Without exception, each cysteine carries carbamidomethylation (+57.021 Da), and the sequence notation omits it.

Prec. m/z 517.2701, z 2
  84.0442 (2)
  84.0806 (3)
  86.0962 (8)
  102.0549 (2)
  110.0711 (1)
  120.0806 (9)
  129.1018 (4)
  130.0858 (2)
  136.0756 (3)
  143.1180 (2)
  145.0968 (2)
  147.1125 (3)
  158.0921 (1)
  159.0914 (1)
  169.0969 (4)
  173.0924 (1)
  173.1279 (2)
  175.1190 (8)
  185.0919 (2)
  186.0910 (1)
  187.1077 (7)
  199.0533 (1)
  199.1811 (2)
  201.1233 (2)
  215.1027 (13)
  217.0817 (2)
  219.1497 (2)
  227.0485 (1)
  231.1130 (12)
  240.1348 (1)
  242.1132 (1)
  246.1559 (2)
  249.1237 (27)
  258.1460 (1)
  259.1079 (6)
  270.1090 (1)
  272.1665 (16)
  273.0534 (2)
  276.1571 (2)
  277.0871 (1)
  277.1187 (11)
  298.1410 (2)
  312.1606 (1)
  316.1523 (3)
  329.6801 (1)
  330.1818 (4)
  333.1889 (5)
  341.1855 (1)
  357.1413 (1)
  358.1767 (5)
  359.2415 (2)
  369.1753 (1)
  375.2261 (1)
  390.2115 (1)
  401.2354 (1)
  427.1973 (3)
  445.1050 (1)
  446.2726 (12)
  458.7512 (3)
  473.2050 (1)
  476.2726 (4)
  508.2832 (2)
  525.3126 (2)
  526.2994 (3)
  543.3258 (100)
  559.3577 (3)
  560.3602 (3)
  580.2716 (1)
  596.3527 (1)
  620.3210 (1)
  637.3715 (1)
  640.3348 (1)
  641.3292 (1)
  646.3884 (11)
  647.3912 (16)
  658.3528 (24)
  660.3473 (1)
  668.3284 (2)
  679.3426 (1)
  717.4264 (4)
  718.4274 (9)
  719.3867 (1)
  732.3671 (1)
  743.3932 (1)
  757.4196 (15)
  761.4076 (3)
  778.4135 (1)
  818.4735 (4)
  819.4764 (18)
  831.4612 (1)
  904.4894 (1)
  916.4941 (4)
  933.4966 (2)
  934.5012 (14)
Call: EFVDPSLAR - 99%
Mods: none; Formula: C46H72N12O15; Monoisotopic mass: 1032.5240 Da; Cleavages seen: 8 of 8; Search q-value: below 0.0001; Residues whose order the peaks leave open: none
Annotated peaks: {"y5": 543.33, "a2": 249.12, "y6": 658.35, "y5(2+)": 272.17, "y7": 757.42, "internal VD": 215.10, "y4": 446.27, "b2": 277.12, "imm F": 120.08, "imm L/I": 86.10, "y1": 175.12, "internal VD-28": 187.11, "b2-18": 259.11, "b3-18": 358.18, "y5-17": 526.30, "y2": 246.16, "a1": 102.05, "internal PS": 185.09, "y3": 359.24, "imm E-18": 84.04, "internal SL-28": 173.13, "internal SL": 201.12, "y5-18": 525.31, "y1-17": 158.09, "y6-17": 641.33, "y6(2+)": 329.68, "y8": 904.49, "b4-18": 473.21}

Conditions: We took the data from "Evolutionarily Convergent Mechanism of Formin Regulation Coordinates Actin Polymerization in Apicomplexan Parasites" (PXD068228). Organism of origin: Toxoplasma gondii ME49. The digestion used trypsin. Instrument | Orbitrap Eclipse.